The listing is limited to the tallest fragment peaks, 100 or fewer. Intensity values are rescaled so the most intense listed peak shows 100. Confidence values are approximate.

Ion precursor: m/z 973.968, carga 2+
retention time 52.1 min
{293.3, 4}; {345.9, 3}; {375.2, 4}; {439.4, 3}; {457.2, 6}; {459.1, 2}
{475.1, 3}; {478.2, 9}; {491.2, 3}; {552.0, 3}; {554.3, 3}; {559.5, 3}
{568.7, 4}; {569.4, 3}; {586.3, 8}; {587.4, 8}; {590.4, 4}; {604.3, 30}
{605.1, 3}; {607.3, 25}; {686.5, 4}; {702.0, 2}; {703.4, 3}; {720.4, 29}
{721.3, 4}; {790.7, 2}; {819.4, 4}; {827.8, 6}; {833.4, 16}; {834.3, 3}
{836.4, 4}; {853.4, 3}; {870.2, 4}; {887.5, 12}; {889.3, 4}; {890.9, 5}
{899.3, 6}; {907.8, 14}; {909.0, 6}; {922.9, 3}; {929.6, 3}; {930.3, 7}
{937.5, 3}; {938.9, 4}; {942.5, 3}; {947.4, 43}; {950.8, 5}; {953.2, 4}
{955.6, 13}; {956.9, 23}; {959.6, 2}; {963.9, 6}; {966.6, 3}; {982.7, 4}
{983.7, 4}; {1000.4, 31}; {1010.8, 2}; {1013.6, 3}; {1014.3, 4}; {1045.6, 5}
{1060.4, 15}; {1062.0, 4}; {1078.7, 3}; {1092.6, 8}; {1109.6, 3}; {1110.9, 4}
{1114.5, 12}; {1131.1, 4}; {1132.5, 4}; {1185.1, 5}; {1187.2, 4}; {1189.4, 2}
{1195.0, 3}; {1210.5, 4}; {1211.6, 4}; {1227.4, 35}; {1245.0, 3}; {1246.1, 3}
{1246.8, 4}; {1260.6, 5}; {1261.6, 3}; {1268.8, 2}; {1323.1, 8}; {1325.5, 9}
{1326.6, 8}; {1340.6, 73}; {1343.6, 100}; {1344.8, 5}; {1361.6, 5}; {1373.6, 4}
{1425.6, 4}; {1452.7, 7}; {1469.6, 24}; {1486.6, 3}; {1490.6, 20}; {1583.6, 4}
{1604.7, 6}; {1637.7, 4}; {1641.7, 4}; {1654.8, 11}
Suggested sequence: ITQNFPGEINLIENAC[Carbamidomethyl]N, confident
Calculated mass: 1945.9204 Da | Cleavages seen: 10 of 16 | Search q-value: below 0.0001 | Precursor neutral mass: 1945.921 Da
Annotation: y_12 = 1343.6; b_12 = 1340.6; y_8 = 947.4; b_11 = 1227.4; b_9 = 1000.4; b_5 = 604.3; y_6 = 720.4; y_5 = 607.3; b_13 = 1469.6; y_13 = 1490.6; y_7 = 833.4; y_9 = 1060.4; b_8 = 887.5; b_10 = 1114.5; b_15 = 1654.8; y_12-H2O = 1325.5; y_4 = 478.2; b_5-H2O = 586.3; b_13-NH3 = 1452.7; y_8-NH3 = 930.3; b_4 = 457.2; y_14 = 1604.7; y_12 M+1 = 1344.8; y_6 M+1 = 721.3; b_11-NH3 = 1210.5; b_15-NH3 = 1637.7; y_7 M+1 = 834.3; b_5 M+1 = 605.1

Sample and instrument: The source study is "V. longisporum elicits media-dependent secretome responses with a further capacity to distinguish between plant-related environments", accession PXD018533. In terms of species, the sample is from Verticillium longisporum. Sample details: strain: Vl43; material: culture supernatant (exoproteome); medium: simulated xylem medium; time: 4 days in test medium after 4 days pre-culture. The protein sample was treated with trypsin for digestion. Mass spectrometer LTQ Orbitrap Velos, fragmentation CID. Fragment masses are of low resolution, good to about 0.5 m/z.